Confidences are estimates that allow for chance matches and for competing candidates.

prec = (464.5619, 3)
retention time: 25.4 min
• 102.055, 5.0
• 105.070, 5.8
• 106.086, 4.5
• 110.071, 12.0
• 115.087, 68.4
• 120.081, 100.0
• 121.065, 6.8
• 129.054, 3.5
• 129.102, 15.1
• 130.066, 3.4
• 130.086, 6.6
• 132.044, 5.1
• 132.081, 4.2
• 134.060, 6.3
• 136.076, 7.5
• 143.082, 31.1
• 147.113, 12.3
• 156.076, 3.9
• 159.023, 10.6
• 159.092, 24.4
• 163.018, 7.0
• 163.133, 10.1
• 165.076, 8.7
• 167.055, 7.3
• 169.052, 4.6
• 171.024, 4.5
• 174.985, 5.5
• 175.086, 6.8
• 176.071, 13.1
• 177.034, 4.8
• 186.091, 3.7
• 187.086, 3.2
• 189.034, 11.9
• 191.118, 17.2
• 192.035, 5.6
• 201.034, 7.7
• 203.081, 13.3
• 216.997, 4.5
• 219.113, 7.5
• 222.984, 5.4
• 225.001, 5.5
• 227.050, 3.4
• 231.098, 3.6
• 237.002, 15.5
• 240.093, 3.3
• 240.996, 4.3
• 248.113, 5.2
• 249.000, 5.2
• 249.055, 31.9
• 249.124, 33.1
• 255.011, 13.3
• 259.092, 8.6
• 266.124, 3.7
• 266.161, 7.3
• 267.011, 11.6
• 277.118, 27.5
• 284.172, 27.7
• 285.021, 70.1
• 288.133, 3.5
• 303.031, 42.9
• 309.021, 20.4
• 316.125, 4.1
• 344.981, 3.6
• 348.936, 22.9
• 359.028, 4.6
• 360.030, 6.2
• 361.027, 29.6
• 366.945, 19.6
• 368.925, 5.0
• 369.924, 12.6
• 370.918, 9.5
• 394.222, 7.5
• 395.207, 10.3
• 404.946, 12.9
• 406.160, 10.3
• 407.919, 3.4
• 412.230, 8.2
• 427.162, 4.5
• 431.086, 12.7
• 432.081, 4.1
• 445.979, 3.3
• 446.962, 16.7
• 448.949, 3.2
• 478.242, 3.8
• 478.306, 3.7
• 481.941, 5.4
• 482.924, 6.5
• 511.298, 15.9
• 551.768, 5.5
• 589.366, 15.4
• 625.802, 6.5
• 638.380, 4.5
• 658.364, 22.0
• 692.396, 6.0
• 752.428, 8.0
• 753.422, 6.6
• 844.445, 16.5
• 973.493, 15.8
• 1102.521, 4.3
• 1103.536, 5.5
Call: AAFEEWFVQHK (prob. 0.99)
Mods: none
Theoretical neutral mass: 1390.6670 Da
Bonds covered: 9 of 10
Measured neutral mass: 1390.664 Da
Order not fixed by the main ion series: none
Fragment annotation: 102.055 -> imm. E, 110.071 -> imm. H, 115.087 -> a2, 120.081 -> imm. F, 129.102 -> y1-H2O, 130.086 -> y1-NH3, 143.082 -> b2, 147.113 -> y1, 159.092 -> imm. W, 266.161 -> y2-H2O, 284.172 -> y2, 394.222 -> y3-H2O, 395.207 -> y3-NH3, 406.160 -> internal-FEE, 412.230 -> y3, 478.242 -> y7-H2O^2+, 511.298 -> y4, 551.768 -> y8^2+, 658.364 -> y5, 844.445 -> y6, 973.493 -> y7, 1102.521 -> y8

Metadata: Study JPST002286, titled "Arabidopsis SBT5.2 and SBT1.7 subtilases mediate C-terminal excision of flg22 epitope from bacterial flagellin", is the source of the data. Proteins were subjected to digestion with trypsin. The fragmentation method was HCD, and the measurements were made on Q Exactive.